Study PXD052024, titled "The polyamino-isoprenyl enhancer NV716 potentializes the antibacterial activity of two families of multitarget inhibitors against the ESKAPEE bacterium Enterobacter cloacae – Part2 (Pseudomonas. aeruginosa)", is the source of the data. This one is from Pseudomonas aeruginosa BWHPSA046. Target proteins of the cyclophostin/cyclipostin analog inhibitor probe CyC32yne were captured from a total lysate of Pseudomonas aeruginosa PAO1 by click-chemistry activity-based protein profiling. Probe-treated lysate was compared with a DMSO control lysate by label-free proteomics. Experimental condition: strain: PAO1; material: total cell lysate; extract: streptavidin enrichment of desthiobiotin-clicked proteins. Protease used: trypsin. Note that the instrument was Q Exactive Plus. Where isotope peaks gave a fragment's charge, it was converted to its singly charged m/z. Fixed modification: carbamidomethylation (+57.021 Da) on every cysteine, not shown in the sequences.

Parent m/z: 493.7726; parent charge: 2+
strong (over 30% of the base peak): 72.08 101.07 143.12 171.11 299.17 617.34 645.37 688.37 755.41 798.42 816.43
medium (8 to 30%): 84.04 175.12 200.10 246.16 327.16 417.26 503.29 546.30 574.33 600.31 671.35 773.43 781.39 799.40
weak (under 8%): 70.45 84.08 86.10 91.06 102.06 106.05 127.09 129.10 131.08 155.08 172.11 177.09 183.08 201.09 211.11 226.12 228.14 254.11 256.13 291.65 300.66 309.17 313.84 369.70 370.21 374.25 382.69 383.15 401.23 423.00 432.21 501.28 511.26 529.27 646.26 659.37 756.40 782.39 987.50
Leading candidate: AVQAAEK[Carbamyl]AR
Chance of being right: 90%
Modified residues: carbamylation on K7 | Molecular formula: C40H71N15O14 | Monoisotopic mass: 985.5305 Da | Precursor mass error: +0.2 ppm | Bonds covered: 7 of 8 | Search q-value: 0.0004 | Protein's organism: Pseudomonas aeruginosa | Observed mass: 985.531 Da | Residues the ladder does not order: A1-V2
Ions assigned:
175.12	y1
246.16	y2
417.26	y3
546.30	y4
617.34	y5
309.17	y5²⁺
688.37	y6
816.43	y7
171.11	b2
299.17	b3
370.21	b4
529.27	y4-NH3
600.31	y5-NH3
300.66	y5-NH3²⁺
671.35	y6-NH3
798.42	y7-H2O
799.40	y7-NH3
143.12	a2
172.11	int(QA-CO)
183.08	int(AE-H2O)
200.10	int(QA)
201.09	int(AE)
228.14	int(VQ)
72.08	immonium V
84.04	immonium E-H2O
101.07	immonium Q
102.06	immonium E